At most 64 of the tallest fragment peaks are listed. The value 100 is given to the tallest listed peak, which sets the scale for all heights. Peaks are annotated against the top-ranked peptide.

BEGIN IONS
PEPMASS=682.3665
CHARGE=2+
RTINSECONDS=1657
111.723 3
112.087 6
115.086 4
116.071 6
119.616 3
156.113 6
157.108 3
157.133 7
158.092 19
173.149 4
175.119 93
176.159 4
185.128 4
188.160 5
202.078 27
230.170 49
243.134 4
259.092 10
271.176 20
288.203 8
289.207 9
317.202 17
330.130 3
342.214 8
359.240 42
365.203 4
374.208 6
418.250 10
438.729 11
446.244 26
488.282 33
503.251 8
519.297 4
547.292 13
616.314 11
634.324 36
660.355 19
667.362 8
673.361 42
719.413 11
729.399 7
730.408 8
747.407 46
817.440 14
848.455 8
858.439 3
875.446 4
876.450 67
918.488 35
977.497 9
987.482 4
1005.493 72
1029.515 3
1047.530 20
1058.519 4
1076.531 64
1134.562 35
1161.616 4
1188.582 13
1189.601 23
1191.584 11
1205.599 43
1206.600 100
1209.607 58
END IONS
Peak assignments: y1 at 175.12, y2 at 288.20, y3 at 359.24, y4 at 488.28, y6 at 730.41, y7 at 817.44, y8 at 918.49, y9 at 1047.53, b1 at 317.20, b2 at 446.24, b3 at 547.29, b4 at 634.32, b5 at 747.41, b6 at 876.45, b7 at 1005.49, b8 at 1076.53, y1-H2O at 157.11, y1-NH3 at 158.09, y2-NH3 at 271.18, y3-NH3 at 342.21, y9-H2O at 1029.52, b4-H2O at 616.31, b5-H2O at 729.40, b6-H2O at 858.44, b7-H2O at 987.48, b8-H2O at 1058.52, a1 at 289.21, a2 at 418.25, a3 at 519.30, a5 at 719.41, a6 at 848.46, a7 at 977.50, precursor-H2O 2+ at 673.36, int AL-CO at 157.13, int AL at 185.13, int LE at 243.13, int EE at 259.09, int EEA at 330.13, Imm-R-NH3 at 112.09, intact tag at 230.17
First choice: [TMT6plex]-SETSLEEALR 0.99
PTMs: a TMT 6/10/11-plex tag on the N-terminus
Molecular formula: C54[13C]4H99N14[15N]O22
Error: -0.7 ppm
Bond coverage: 9 of 9
Order taken from the database: none

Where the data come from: The biological material was derived from Chryseobacterium sp. P567. Conditions of this sample: strain: WX1; material: cells; time: 24 h; medium: doxycycline degradation medium. Protease used: trypsin. Acquisition: HCD on Orbitrap Exploris 480.